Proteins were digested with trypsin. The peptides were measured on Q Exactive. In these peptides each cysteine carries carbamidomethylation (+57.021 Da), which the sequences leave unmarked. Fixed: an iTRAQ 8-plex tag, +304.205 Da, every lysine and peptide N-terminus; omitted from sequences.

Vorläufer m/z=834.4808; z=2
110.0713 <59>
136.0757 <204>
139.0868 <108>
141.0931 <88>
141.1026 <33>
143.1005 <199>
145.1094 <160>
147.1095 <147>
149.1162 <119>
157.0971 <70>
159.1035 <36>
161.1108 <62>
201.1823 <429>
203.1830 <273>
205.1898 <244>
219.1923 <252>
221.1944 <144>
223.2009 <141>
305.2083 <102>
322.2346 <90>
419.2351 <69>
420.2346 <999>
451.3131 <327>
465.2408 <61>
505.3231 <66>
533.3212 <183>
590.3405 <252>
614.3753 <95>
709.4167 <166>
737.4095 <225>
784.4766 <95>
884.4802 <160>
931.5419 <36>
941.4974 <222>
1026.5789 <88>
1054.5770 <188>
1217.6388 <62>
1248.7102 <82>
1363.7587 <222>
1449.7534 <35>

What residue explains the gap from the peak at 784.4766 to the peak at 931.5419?
The match is phenylalanine (F): gap 147.0653, residue mass 147.0684.

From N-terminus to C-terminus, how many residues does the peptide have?
The peptide is 9 residues long.

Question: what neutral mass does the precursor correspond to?
1666.947 Da. Working: subtract the proton mass 1.00728 from the m/z, then multiply by 2.

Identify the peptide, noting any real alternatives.
DLGFFGIYK
Posterior probability: 0.99

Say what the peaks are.
mz,ion
136.0757,Imm-Y
305.2083,cleaved tag
420.2346,b1
451.3131,y1
505.3231,a2
533.3212,b2
590.3405,b3
614.3753,y2
709.4167,a4
737.4095,b4
784.4766,y4
884.4802,b5
931.5419,y5
941.4974,b6
1026.5789,a7
1054.5770,b7
1217.6388,b8
1248.7102,y8

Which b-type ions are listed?
b1, b2, b3, b4, b5, b6, b7 and b8.